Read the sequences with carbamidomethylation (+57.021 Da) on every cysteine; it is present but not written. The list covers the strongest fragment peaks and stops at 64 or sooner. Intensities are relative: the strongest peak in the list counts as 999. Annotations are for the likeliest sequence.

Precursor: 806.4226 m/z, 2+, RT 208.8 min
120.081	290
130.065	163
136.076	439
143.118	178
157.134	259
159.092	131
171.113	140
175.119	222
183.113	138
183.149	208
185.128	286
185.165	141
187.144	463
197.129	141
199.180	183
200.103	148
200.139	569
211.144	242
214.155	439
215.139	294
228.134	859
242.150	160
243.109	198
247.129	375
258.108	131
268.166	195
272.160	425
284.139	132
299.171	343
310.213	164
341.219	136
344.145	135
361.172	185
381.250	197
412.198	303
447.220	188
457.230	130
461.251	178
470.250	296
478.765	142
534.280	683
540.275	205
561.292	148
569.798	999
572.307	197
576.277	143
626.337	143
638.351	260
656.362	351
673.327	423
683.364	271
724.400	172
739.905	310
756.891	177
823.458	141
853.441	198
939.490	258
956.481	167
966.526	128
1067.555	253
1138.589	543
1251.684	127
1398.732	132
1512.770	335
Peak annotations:
247.129	y2 +LD
361.172	y3 +N
956.481	y8
211.144	b2 +LP
310.213	b3 +V
381.250	b4 +A
656.362	b7 +STS
939.490	b9 +PW
1067.555	b10 +Q
1138.589	b11 +A
1251.684	b12 +L
344.145	y3-NH3
457.230	y4-NH3
638.351	b7-H2O
183.149	a2
268.166	int(PVA)
299.171	int(ALN)
341.219	int(LNL)
412.198	int(PWQ)
159.092	imm. W
Best match: LPVASTSPWQALNLD, 98%
Mods: none | Chemical formula: C73H114N18O23 | Calculated mass: 1610.8304 Da | Error: +0.1 ppm | Explained intensity: 28% | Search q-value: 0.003 | Measured neutral mass: 1610.831 Da | Termini: one end was not made by the enzyme

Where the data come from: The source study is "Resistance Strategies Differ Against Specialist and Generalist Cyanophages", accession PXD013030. The sample: organism: Synechococcus; treatment: cyanophage infection. Digestion enzyme: trypsin. For these measurements the instrument was Q Exactive and fragmentation was done by HCD.